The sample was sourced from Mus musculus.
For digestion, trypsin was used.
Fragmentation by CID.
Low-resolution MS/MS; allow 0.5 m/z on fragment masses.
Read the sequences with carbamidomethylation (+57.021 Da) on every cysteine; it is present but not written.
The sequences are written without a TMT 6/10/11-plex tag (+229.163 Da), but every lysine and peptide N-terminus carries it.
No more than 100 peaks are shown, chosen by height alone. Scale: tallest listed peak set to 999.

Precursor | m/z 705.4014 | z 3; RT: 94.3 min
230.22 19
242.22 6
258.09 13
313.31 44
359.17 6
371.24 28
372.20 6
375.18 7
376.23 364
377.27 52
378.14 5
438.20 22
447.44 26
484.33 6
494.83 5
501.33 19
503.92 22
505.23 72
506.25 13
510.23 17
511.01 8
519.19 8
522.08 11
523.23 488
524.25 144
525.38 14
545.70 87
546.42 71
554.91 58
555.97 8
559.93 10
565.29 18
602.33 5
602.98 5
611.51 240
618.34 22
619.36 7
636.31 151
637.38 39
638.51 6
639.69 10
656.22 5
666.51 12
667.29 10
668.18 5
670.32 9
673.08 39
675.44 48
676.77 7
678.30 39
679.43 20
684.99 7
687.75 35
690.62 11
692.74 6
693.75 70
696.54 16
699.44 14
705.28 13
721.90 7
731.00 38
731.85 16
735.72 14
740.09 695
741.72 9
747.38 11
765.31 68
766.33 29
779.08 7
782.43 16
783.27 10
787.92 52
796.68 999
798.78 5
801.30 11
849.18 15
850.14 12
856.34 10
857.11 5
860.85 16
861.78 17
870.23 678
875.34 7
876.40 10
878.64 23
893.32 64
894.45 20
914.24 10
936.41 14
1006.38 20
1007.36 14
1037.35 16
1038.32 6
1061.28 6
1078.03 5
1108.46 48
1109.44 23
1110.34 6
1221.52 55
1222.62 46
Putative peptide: STFIGNSTAIQELFK 0.99
Theoretical neutral mass: 2113.1825 Da; Precursor mass error: -0.1 ppm; Share of listed intensity explained: 81%; Precursor neutral mass: 2113.182 Da; Peptide ends: one end was not made by the enzyme
Peak assignments:
376.23  y1
377.27  y1 iso1
503.92  y6++
505.23  y2-H2O
506.25  y2-H2O iso1
523.23  y2
524.25  y2 iso1
545.70  b9-H2O++
554.91  b9++
611.51  b10++
618.34  y3-H2O
619.36  y3-H2O iso1
636.31  y3
637.38  y3 iso1
675.44  b11++
678.30  b4
679.43  b4 iso1
731.00  b12-H2O++
740.09  b12++
765.31  y4
796.68  b13++
870.23  b14++
893.32  y5
894.45  y5 iso1
1108.46  b9
1109.44  b9 iso1
1221.52  b10
1222.62  b10 iso1